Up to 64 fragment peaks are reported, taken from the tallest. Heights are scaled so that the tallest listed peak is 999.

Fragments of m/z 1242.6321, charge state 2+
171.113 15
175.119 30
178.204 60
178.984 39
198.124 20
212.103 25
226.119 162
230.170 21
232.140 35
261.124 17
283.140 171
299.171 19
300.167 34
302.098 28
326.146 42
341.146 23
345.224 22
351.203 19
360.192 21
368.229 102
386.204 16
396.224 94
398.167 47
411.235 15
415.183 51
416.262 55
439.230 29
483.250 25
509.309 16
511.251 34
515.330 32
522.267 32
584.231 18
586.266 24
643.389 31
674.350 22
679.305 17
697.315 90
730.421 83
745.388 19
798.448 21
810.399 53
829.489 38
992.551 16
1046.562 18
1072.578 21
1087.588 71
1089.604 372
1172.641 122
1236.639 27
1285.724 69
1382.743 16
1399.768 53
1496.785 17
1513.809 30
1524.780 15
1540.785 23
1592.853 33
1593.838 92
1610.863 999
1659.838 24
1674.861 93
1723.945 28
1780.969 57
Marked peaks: y1 +R 175.119; y2 +G 232.140; y3 +I 345.224; y4 +A 416.262; y5 +V 515.330; y6 +Q 643.389; y7 +S 730.421; y8 +V 829.489; y9 +Y 992.551; y10 +P 1089.604; y11 +M[Oxidation] 1236.639; y15 1674.861; b2 +IG 171.113; b4 +ED 415.183; b7 +PQG 697.315; b8 +I 810.399; y10-NH3 1072.578; y11-CH4SO 1172.641; y12-CH4SO 1285.724; y13-CH4SO 1399.768; y14-CH4SO 1513.809; y15-CH4SO 1610.863; y16-CH4SO 1723.945; y17-CH4SO 1780.969; b7-H2O 679.305; internal-PQG 283.140; internal-QGI 299.171; internal-GED 302.098; internal-PNN 326.146; internal-DPQ 341.146; internal-PYV 360.192; internal-SQVA 386.204; internal-PQGI 396.224; internal-DPQG 398.167; internal-IPNN 439.230; internal-PNNLM[Oxidation] 586.266; internal-PYVSQV 674.350
Peptide call: IGEDPQGIPNNLM[Oxidation]PYVSQVAIGR
Estimated probability: 99%
Alternative assignments: none close
Elemental formula: C108H174N30O35S
Explained intensity: 75%
Cleavages seen: 15 of 22
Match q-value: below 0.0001
Source protein: UDP-glucose 4-epimerase (Gale, Q8R059)
Precursor neutral mass: 2483.250 Da
Residues whose order the peaks leave open: I1-G2, E3-D4, P5-G7, P9-L12

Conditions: Sampled organism(s): Mus musculus. Experimental condition: run type: fraction series; material: liver; genotype: Hlcs floxed; time: 24 h fasted; tmt mix: eGFP-injected control and iCre-injected Hlcs liver knockout; fraction: 17. Proteolytic enzyme: trypsin. Run on Orbitrap Fusion Lumos, fragmented with HCD.